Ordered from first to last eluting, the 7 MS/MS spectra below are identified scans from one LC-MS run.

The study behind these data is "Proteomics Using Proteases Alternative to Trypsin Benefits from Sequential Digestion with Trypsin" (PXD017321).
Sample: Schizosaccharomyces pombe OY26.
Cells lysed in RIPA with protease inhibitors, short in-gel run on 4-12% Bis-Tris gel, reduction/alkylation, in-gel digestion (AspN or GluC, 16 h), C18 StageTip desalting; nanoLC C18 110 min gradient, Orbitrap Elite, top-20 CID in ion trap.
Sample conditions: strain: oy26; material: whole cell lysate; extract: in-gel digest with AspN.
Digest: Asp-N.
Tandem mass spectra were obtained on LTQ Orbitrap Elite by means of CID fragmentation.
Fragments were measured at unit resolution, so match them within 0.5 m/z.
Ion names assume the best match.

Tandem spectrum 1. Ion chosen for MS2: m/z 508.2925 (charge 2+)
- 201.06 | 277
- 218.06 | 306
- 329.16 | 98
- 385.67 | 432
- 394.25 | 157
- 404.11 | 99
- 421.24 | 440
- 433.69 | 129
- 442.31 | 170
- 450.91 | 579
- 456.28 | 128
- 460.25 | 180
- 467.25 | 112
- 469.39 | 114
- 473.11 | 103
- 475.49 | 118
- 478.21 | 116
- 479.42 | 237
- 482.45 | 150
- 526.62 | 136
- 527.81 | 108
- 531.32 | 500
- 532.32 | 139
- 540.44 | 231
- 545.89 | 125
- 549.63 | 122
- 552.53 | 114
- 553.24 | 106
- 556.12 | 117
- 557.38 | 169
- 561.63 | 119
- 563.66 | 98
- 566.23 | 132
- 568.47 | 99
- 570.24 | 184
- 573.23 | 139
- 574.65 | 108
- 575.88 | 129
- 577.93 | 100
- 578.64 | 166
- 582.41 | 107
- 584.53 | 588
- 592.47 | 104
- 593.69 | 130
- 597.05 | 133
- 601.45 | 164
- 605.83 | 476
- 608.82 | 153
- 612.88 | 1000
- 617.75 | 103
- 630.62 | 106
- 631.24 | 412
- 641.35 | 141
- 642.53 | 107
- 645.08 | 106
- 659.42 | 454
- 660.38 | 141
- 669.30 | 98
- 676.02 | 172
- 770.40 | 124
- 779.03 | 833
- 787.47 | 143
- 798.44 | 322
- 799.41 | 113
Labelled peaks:
mz,ion
218.06,y2 +AK
460.25,y4 +LE
531.32,y5 +A
659.42,y6 +K
787.47,y7 +Q
394.25,y7++
450.91,y8++ +L
798.44,b7
467.25,b4-H2O
201.06,a2 or y2-NH3
329.16,a3 or y3-H2O
770.40,y7-NH3 or a7
532.32,y5 isotope
660.38,y6 isotope
799.41,b7 isotope
Candidates:
#1 DLQKALEAK	confident, 99%
Mods: none | Monoisotopic mass: 1014.5710 Da | Protein: Multistep phosphorelay regulator 1 (mpr1, O94321) | Residues: 203-211 | Measured neutral mass: 1014.570 Da

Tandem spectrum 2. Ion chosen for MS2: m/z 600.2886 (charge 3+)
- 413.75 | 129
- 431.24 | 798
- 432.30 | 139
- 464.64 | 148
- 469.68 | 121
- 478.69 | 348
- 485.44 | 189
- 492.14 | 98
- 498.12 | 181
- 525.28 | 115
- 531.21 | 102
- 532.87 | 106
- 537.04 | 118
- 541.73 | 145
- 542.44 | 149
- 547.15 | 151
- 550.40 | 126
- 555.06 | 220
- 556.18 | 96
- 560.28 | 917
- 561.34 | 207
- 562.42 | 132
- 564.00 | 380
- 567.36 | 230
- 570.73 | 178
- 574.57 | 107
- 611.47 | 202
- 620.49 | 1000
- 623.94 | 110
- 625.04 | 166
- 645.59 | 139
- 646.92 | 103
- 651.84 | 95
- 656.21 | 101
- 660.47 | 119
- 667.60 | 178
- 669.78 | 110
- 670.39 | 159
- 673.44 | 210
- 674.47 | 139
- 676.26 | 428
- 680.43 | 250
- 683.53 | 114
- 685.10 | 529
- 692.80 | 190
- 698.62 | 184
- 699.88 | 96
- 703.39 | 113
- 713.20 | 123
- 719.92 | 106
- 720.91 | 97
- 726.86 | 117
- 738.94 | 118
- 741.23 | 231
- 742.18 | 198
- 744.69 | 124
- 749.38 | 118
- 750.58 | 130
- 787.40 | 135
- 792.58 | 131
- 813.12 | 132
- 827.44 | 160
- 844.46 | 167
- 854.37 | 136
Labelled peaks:
mz,ion
431.24,y4
560.28,y5 +E
673.44,y6 +L
787.40,y7 +N
844.46,y8 +G
741.23,b7
854.37,b8 +L
478.69,b9++ +T
564.00,b11++ +GN
620.49,b12++ +L
685.10,b13++ +E
813.12,b16++ +GAQ
432.30,y4 isotope
561.34,y5 isotope
Candidates:
#1 DGHTVAC[Carbamidomethyl]LTGNLEGAQR	confident, 99%
Mods: carbamidomethylation on C7 | Monoisotopic mass: 1797.8428 Da | Protein: ATP-dependent RNA helicase dbp5 (dbp5, Q09747) | Residues: 375-391 | Measured neutral mass: 1797.844 Da

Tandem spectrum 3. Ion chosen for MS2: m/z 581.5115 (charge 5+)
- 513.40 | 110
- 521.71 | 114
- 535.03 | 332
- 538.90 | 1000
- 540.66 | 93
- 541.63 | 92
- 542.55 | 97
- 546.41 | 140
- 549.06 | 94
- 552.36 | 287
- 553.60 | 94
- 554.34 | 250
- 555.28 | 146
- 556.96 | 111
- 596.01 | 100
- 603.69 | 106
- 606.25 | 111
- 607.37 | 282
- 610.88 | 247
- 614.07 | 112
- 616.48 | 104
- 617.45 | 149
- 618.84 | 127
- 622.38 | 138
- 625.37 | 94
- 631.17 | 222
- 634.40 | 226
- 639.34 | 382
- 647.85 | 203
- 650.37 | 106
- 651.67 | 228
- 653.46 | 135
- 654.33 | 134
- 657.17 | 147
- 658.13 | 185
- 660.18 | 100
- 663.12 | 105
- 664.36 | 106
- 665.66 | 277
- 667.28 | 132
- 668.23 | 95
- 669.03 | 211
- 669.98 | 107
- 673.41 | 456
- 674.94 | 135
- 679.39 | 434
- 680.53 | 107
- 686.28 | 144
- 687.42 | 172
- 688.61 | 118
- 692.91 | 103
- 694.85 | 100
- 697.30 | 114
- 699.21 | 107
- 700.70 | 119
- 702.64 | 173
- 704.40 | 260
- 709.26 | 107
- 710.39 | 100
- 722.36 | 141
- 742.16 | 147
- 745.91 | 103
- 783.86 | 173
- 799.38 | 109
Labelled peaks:
mz,ion
686.28,y6
799.38,y7 +L
552.36,b5
Candidates:
#1 DVHLSKAALEKARQTLQSQLEDKSAH	probable, 90%
Mods: none | Monoisotopic mass: 2902.5261 Da | Protein: Putative nucleosome assembly protein C2D10.11C (SPBC2D10.11c, P78920) | Residues: 27-52 | Measured neutral mass: 2902.521 Da

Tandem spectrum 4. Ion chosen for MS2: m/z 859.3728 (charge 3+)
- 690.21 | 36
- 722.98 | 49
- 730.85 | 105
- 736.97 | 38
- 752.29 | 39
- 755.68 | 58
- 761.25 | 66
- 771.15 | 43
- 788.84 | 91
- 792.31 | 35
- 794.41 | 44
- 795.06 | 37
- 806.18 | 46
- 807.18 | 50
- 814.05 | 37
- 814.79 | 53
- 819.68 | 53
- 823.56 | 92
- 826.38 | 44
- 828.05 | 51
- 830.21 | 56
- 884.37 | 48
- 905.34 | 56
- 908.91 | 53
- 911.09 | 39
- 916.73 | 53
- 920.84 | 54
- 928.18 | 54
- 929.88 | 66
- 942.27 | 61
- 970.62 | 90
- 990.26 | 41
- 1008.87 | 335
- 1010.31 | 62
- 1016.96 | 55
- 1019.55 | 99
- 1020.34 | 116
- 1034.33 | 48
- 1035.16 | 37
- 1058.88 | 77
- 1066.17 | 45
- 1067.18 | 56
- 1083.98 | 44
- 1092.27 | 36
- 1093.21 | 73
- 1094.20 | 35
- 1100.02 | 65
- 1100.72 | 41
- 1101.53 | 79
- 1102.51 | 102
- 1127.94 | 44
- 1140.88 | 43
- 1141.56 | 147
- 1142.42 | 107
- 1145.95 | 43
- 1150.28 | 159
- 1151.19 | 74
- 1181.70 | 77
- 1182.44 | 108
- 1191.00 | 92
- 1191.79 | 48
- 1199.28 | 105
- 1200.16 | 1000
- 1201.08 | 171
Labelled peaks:
mz,ion
1008.87,y17++
1019.55,b18++
1150.28,b20++ +C[Carbamidomethyl]T
1182.44,y10-H2O
1191.00,b21-NH3++ or b21-H2O++
Candidates:
#1 DVC[Carbamidomethyl]SVC[Carbamidomethyl]GAVYHKGYVNEVC[Carbamidomethyl]TVC[Carbamidomethyl]	probable, 90%
Mods: carbamidomethylation on C3, carbamidomethylation on C6, carbamidomethylation on C19 and carbamidomethylation on C22 | Monoisotopic mass: 2575.0964 Da | Protein: Putative coatomer subunit alpha (SPBPJ4664.04, Q96WV5) | Residues: 1170-1191 | Measured neutral mass: 2575.097 Da

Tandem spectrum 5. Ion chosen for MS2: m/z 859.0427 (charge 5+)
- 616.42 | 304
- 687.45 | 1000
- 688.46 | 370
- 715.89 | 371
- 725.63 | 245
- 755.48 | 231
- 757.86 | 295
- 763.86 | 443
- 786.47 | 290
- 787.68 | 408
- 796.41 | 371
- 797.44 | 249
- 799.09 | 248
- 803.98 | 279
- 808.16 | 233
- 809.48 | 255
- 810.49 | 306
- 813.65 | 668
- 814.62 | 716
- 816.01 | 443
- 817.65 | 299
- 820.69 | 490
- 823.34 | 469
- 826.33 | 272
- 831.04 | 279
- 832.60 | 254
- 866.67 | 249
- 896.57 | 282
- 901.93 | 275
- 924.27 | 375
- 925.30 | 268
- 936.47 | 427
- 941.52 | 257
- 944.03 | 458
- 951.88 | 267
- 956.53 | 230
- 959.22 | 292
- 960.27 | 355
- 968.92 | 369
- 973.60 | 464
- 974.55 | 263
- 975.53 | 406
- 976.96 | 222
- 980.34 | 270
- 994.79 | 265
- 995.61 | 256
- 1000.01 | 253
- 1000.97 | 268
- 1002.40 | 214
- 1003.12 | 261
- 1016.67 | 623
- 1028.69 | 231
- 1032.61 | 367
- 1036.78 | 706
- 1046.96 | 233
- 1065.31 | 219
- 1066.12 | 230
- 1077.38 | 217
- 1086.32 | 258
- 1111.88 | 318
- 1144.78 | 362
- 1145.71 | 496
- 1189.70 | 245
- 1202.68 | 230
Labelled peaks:
mz,ion
616.42,y5
687.45,y6 +A
786.47,y7 +V
1189.70,y11
1066.12,y19++
823.34,b8
960.27,b9 +H
803.98,b15++
763.86,b20+++
688.46,y6 isotope
Candidates:
#1 DLSSGHLLHHTLGTHDFEYQMEIAKKLTC[Carbamidomethyl]AAVAIKRAE	probable, 90%
Mods: carbamidomethylation on C29 | Monoisotopic mass: 4290.1678 Da | Protein: Probable pyruvate decarboxylase Pdc101 (pdc101, Q92345) | Residues: 111-148 | Measured neutral mass: 4290.177 Da

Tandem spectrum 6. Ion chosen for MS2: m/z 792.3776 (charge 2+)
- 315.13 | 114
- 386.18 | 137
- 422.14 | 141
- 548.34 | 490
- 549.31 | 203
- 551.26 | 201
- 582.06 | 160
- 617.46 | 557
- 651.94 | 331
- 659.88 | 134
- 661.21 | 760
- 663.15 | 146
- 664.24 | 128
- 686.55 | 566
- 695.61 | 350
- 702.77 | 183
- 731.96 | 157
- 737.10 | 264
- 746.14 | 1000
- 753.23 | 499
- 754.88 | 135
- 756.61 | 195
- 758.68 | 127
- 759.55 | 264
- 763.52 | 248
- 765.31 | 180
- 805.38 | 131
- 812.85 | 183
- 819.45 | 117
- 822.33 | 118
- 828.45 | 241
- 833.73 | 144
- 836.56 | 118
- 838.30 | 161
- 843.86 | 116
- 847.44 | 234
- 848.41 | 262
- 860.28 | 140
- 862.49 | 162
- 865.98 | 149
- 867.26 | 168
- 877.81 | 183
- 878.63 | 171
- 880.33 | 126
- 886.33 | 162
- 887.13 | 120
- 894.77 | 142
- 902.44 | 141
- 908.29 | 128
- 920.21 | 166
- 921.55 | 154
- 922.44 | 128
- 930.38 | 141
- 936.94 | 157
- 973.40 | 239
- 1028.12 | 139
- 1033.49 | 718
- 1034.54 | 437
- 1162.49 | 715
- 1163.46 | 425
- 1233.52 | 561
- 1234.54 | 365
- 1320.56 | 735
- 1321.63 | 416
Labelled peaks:
mz,ion
422.14,y5
551.26,y6 +E
664.24,y7 +L
663.15,b6
1033.49,b9 +KEL
1162.49,b10 +E
1233.52,b11 +A
617.46,b11++
1320.56,b12 +S
902.44,b8-H2O
1034.54,b9 isotope
1163.46,b10 isotope
1234.54,b11 isotope
1321.63,b12 isotope
Candidates:
#1 DLSAFEKELEASSTG	confident, 99%
Mods: none | Monoisotopic mass: 1582.7362 Da | Protein: Probable eukaryotic translation initiation factor 2 subunit beta (tif212, P56329) | Residues: 126-140 | Measured neutral mass: 1582.741 Da

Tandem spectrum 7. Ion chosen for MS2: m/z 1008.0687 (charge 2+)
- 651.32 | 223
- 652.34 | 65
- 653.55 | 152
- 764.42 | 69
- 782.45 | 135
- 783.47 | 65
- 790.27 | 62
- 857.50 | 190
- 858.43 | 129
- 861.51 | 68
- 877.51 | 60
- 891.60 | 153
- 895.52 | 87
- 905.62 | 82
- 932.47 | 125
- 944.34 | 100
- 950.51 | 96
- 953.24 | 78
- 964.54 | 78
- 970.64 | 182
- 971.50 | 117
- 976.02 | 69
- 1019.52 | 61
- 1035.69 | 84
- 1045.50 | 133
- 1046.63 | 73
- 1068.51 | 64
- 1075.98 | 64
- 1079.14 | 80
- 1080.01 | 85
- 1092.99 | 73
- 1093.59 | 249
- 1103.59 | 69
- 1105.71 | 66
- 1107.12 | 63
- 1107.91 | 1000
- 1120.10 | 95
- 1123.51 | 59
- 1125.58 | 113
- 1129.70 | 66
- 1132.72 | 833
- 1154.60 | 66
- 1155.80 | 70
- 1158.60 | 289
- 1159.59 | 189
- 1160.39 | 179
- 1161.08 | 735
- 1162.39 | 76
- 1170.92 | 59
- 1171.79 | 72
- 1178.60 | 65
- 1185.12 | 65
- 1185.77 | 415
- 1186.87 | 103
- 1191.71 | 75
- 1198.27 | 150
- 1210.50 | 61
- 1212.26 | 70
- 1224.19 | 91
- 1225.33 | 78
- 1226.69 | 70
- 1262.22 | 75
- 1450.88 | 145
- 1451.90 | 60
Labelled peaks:
mz,ion
857.50,y9
970.64,y10 +L
1154.60,y12 +AL
950.51,y19++
790.27,b7
861.51,b8 +A
932.47,b9 +A
1045.50,b10 +L
1158.60,b11 +L
858.43,y9 isotope
971.50,y10 isotope
1046.63,b10 isotope
1159.59,b11 isotope
Candidates:
#1 DKISQAFAALLPVKAVGVMG	probable, 90%
Mods: none | Monoisotopic mass: 2014.1285 Da | Protein: GMP synthase [glutamine-hydrolyzing] (gua2, Q9P772) | Residues: 455-474 | Measured neutral mass: 2014.123 Da